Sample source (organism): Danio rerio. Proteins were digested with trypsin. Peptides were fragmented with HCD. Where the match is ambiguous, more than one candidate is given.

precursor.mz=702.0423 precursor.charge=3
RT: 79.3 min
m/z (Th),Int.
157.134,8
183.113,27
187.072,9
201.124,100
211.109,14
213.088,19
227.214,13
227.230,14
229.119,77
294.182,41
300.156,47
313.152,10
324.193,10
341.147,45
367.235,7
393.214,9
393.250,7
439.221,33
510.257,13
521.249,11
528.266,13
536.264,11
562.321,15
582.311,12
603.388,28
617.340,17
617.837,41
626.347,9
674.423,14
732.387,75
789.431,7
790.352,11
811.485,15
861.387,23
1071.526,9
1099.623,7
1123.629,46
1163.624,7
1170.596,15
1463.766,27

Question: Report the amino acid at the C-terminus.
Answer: Lysine, i.e. K.

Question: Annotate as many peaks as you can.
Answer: y2+ = 294.182, y3+ = 393.250, y5+ = 603.388, y6+ = 674.423, y7+ = 811.485, y10+ = 1123.629, y10++ = 562.321, y11++ = 626.347, y13+ = 1463.766, y13++ = 732.387, b2+ = 229.119, b5+ = 528.266, y11-H2O++ = 617.340, y11-NH3++ = 617.837, b2-H2O+ = 211.109, b3-H2O+ = 324.193, b4-H2O+ = 439.221, b5-H2O+ = 510.257, a2+ = 201.124, internal DA = 187.072, internal PD = 213.088, internal LDA = 300.156, internal QPS = 313.152, internal PDQ = 341.147, internal PSQHA = 521.249

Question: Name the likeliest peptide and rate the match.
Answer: EVLDAIPDQPSQHAPLVFK
Conf.: 99%

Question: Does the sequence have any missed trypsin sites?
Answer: There are none.